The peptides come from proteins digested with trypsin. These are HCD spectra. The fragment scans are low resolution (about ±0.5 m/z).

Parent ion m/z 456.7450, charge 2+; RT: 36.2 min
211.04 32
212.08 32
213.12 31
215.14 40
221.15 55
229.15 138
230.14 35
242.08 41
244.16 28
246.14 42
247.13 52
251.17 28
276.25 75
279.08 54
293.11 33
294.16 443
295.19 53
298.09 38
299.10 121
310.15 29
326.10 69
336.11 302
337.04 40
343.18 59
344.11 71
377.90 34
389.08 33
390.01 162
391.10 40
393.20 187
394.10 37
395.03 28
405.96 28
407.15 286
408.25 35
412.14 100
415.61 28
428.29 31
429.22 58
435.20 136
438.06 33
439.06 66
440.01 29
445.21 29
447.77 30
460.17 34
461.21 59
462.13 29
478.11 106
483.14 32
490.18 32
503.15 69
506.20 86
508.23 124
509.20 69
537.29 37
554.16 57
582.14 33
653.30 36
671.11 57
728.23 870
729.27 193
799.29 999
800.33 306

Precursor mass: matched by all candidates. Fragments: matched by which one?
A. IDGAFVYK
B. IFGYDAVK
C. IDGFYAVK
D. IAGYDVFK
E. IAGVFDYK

IAGYDVFK (D).

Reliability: firm
Fragment ions:
b3: 242.08
y2: 294.16
y5++: 336.11
y3: 393.20
y3 M+1: 394.10
y4: 508.23
y5-H2O: 653.30
y6: 728.23
y6 M+1: 729.27
y7: 799.29
y7 M+1: 800.33